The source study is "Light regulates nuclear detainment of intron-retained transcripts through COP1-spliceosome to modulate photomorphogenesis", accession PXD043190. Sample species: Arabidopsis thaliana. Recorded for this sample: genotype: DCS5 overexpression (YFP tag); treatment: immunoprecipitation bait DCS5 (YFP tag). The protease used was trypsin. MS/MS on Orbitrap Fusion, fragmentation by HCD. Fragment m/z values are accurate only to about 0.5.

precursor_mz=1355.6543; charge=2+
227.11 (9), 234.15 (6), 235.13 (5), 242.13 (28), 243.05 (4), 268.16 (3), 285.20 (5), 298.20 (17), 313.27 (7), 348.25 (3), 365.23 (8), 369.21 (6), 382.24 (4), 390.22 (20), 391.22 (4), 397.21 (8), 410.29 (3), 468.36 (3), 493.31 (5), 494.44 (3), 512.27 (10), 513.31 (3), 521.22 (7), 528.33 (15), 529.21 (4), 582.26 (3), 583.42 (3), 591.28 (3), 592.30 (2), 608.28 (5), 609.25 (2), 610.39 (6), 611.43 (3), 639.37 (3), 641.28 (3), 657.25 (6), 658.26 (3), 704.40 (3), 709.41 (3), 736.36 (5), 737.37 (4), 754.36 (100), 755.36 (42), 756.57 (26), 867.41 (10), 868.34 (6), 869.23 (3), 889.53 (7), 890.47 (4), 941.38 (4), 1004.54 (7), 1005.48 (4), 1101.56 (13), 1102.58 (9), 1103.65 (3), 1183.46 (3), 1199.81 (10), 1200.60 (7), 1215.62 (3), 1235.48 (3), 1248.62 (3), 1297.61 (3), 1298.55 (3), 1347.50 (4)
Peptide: AGLAPAEVDEDGKEINPHIPEYMSK
Match confidence: very strong, 99%
Other candidates: n/a
PTMs: none
Error: -0.6 ppm
Matched intensity: 61%
Cleavages seen: 14 of 24
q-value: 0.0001
Order taken from the database: A1-L3, A6-E7, D9-I15, S24-K25
Assigned peaks: 234.15 y2, 365.23 y3, 528.33 y4, 657.25 y5, 754.36 y6, 867.41 y7, 1004.54 y8, 1101.56 y9, 1215.62 y10, 1199.81 y21^2, 242.13 b3, 313.27 b4, 410.29 b5, 610.39 b7, 709.41 b8, 348.25 y3-NH3, 639.37 y5-H2O, 736.36 y6-H2O, 285.20 a4, 382.24 a5, 582.26 a7, 529.21 y4 isotope, 611.43 b7 isotope, 658.26 y5 isotope, 755.36 y6 isotope, 868.34 y7 isotope, 1005.48 y8 isotope, 1102.58 y9 isotope